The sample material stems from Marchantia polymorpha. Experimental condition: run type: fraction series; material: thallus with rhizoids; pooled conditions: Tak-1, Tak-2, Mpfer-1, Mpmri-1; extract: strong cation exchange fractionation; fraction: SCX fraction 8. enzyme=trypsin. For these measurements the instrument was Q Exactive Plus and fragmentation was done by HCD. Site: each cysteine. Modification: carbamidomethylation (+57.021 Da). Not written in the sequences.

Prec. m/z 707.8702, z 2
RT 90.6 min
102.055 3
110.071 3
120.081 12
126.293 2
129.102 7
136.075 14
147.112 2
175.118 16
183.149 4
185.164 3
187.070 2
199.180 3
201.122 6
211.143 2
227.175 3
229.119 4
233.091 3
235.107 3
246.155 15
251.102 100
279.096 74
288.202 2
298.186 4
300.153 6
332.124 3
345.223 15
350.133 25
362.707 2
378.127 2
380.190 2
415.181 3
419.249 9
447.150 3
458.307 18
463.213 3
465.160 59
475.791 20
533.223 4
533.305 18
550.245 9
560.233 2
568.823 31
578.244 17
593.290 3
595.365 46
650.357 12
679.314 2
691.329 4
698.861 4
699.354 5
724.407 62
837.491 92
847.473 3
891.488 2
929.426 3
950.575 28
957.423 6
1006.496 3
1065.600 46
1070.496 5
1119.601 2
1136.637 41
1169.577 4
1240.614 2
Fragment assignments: {"imm(E)": 102.06, "imm(H)": 110.07, "imm(Y)": 136.08, "y_1+": 175.12, "internal AD": 187.07, "internal IL-CO": 199.18, "internal DI-CO": 201.12, "internal IL": 227.18, "internal DI": 229.12, "internal YA": 235.11, "y_2+": 246.16, "a_2+": 251.10, "b_2+": 279.10, "internal ADI": 300.15, "b_3-H2O+": 332.12, "y_3+": 345.22, "b_3+": 350.13, "y_6++": 362.71, "internal LEH": 380.19, "y_7++": 419.25, "b_4-H2O+": 447.15, "y_4+": 458.31, "b_4+": 465.16, "y_8++": 475.79, "y_9++": 533.31, "a_5+": 550.25, "b_5-H2O+": 560.23, "y_10++": 568.82, "b_5+": 578.24, "y_5+": 595.37, "y_11++": 650.36, "b_6+": 691.33, "precursor-H2O++": 698.86, "precursor-NH3++": 699.35, "y_6+": 724.41, "y_7+": 837.49, "a_8+": 929.43, "y_8+": 950.58, "b_8+": 957.42, "y_9+": 1065.60, "y_10-NH3+": 1119.60, "y_10+": 1136.64, "b_10+": 1169.58, "b_11+": 1240.61}
Possible sequences:
#1 DYADILEHLVAR | 99%
Calculated mass: 1413.7252 Da | Mass error: +0.4 ppm | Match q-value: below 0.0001 | Observed mass: 1413.726 Da | Stretches of unproven order: none